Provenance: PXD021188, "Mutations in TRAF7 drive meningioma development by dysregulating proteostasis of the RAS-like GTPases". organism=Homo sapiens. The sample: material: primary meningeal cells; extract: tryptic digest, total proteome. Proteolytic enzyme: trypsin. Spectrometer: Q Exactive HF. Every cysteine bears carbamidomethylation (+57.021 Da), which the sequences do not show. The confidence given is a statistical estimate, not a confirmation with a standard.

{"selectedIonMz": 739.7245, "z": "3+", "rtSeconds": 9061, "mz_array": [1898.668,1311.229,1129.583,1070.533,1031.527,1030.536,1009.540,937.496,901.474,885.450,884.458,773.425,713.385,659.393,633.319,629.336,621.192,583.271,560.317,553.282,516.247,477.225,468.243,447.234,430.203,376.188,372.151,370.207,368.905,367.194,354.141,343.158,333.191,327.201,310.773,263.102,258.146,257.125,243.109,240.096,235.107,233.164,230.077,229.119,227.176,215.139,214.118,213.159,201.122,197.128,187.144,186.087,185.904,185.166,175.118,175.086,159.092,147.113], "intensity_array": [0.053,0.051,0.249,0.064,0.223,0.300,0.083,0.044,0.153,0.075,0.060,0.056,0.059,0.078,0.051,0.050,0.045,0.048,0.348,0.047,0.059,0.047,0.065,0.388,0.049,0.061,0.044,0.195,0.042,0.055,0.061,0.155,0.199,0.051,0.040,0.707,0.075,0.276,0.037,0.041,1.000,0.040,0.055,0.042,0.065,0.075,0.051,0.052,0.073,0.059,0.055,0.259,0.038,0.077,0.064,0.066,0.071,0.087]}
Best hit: DFLTGVLDNLVEQNVLNWK, probability 0.99
Precursor error: +1.8 ppm; Cleavages seen: 13 of 18; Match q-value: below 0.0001; Taxon: Homo sapiens; Residues whose order the peaks leave open: D1-F2, G5-V6, L7-L10
Marked peaks: y1+ 147.113, imm W 159.092, internal-VL-CO 185.166, internal-LT-CO 187.144, internal-LT-H2O 197.128, internal-LD-CO 201.122, internal-VL 213.159, internal-NV 214.118, internal-LT 215.139, internal-LD 229.119, internal-DN 230.077, a2+ 235.107, internal-QN 243.109, internal-TGV 258.146, b2+ 263.102, internal-NLV 327.201, y2+ 333.191, internal-LDN 343.158, internal-EQN-H2O 354.141, internal-EQN 372.151, b3+ 376.188, y3-NH3+ 430.203, y3+ 447.234, b4+ 477.225, b5-H2O+ 516.247, y4+ 560.317, b6+ 633.319, y5+ 659.393, y6+ 773.425, y7-NH3+ 884.458, y7+ 901.474, y8+ 1030.536, b10-H2O+ 1070.533, y9+ 1129.583